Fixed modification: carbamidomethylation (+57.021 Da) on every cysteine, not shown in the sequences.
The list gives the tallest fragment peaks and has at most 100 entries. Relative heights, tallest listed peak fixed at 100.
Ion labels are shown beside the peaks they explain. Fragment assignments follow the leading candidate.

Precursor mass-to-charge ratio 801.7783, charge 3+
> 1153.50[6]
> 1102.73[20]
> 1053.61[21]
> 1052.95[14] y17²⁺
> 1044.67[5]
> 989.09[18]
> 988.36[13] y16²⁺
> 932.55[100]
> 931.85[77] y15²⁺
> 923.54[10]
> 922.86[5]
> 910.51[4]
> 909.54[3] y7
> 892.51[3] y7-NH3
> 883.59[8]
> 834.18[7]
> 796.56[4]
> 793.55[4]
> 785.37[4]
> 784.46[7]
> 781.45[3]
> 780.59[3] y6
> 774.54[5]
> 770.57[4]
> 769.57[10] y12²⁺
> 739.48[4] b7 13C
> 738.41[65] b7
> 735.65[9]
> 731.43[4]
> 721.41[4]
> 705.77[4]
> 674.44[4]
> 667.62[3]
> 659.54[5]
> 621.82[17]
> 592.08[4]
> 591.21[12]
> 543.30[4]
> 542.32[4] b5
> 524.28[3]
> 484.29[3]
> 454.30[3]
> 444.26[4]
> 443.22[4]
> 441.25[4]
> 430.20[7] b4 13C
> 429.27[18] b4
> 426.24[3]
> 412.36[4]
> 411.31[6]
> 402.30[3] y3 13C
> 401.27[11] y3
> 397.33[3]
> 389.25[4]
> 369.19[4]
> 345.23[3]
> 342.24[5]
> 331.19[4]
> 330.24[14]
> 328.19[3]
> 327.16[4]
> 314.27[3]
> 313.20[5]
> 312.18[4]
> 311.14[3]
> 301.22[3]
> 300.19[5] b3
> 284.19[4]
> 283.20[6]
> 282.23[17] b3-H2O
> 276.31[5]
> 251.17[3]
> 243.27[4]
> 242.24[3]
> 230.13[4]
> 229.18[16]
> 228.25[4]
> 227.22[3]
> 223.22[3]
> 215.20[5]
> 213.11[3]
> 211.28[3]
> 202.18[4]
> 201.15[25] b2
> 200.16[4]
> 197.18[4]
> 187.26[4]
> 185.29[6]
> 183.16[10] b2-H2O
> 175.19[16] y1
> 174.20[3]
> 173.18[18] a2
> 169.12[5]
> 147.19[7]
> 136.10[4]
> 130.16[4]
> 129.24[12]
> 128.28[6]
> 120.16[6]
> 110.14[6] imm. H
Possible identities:
#1 VTVEIPVKELDRDEIHELIR (very high)
Modified residues: none
Molecular formula: C106H179N29O34
Theoretical neutral mass: 2402.3169 Da
Error: -1.6 ppm
Cleavages seen: 10 of 19

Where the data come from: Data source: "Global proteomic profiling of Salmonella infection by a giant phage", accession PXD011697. The sample material stems from Salmonella phage SPN3US. Proteolysis: trypsin. Instrument of acquisition: Orbitrap Fusion Lumos. Expect fragment mass errors of up to 0.5 m/z.